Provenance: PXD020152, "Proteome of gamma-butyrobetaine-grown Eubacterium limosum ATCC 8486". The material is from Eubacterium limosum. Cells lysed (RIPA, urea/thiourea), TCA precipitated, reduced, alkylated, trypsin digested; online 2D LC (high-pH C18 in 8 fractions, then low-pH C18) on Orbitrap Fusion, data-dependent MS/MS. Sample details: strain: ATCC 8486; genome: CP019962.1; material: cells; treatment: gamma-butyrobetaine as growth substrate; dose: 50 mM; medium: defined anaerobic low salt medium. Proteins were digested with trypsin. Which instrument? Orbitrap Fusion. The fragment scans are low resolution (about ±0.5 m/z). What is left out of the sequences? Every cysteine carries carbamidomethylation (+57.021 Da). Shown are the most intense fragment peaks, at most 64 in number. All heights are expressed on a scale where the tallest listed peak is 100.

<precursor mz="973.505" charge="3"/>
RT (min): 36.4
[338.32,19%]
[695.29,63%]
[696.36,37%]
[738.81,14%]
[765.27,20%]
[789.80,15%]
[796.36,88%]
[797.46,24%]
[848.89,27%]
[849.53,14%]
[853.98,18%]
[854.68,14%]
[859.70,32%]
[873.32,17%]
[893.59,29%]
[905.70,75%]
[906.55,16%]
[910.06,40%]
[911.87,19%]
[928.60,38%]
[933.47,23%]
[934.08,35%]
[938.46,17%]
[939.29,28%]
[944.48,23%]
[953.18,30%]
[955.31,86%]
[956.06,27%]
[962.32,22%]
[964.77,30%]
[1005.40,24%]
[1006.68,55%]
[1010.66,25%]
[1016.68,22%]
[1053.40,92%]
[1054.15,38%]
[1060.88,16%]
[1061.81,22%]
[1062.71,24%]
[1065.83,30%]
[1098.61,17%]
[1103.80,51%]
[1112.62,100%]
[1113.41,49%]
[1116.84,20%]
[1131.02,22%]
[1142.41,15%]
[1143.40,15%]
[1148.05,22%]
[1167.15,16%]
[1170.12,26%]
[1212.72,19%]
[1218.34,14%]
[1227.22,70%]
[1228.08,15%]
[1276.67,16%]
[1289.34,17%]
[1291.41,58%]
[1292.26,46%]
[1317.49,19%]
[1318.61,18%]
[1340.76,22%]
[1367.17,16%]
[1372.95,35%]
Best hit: DLVLDKDAQNVEIGGEIVTLTDIEYR
Reliability: 0.99
Mods: none
Elemental formula: C127H208N32O46
Calculated monoisotopic mass: 2917.4920 Da
Intensity explained: 40%
Backbone bonds with an ion: 12 of 25
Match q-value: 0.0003
Protein: Stage 0 sporulation protein A homolog (B2M23_15250, A0AAC9QWB6)
Protein positions: 142-167
Taxon: Eubacterium limosum
Measured neutral mass: 2917.493 Da
Residues the ladder does not order: D1-D7, A8-V11, I13-E16, I23-E24
Peak assignments: 338.32 y2; 695.29 y5; 696.36 y5 iso1; 789.80 y14^2+; 796.36 y6; 797.46 y6 iso1; 848.89 b16^2+; 854.68 y15^2+; 905.70 b17^2+; 955.31 b18^2+; 1005.40 b19^2+; 1010.66 y8; 1060.88 y19^2+; 1103.80 b21-18^2+; 1112.62 b10 or b21^2+; 1170.12 b22^2+; 1291.41 b24^2+; 1340.76 b12; 1372.95 b25^2+